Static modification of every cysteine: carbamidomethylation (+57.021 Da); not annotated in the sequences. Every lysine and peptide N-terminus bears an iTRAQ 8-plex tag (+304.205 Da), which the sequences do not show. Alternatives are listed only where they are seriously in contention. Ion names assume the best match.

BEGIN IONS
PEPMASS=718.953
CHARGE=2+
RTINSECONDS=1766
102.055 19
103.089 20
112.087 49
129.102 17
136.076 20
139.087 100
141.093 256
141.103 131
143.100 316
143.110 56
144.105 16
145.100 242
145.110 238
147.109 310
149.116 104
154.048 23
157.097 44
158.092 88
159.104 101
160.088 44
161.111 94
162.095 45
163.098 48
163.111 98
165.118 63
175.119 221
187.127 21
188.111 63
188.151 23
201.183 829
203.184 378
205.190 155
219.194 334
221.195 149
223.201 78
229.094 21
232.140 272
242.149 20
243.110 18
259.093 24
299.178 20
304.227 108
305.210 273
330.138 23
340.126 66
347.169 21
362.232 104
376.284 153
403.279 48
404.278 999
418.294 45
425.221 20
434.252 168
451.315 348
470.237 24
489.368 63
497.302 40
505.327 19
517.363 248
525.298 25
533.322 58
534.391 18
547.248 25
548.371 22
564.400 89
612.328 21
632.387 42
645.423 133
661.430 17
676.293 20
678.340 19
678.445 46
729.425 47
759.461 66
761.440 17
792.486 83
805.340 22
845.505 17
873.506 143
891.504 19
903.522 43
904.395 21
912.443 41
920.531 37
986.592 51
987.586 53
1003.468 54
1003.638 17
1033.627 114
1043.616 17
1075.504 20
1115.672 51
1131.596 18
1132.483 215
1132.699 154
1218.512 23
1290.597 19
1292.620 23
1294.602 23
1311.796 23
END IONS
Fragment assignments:
451.315: y1 +K
564.400: y2 +L
678.445: y3 +N
792.486: y4 +N
920.531: y5 +Q
1033.627: y6 +I
404.278: b1 +V
517.363: b2 +I
645.423: b3 +Q
759.461: b4 +N
873.506: b5 +N
986.592: b6 +L
903.522: y5-NH3
376.284: a1
489.368: a2
470.237: int IQNN
305.210: cleaved tag
Peptide: VIQNNLK (99%)
Modified residues: only the fixed ones; Elemental formula: C50[13C]14H113N17[15N]2O17; Calculated mass: 1435.8972 Da; Cleavages seen: 6 of 6; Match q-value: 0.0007; From protein: Nidogen-2 (NID2, Q14112); Protein's organism: Homo sapiens; Measured neutral mass: 1435.891 Da
Likely co-fragmented peptide: GYSFTTTAER (2+, m/z 718.87): y1 175.119, b2 525.298, b3 612.328, y6 678.340, y8 912.443, y9 1075.504

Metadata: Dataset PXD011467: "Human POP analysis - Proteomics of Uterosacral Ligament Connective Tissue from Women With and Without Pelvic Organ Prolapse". Sample: Homo sapiens. Experimental condition: material: uterosacral ligament connective tissue. Proteins were proteolysed with trypsin. Measurements were performed with Q Exactive as the instrument.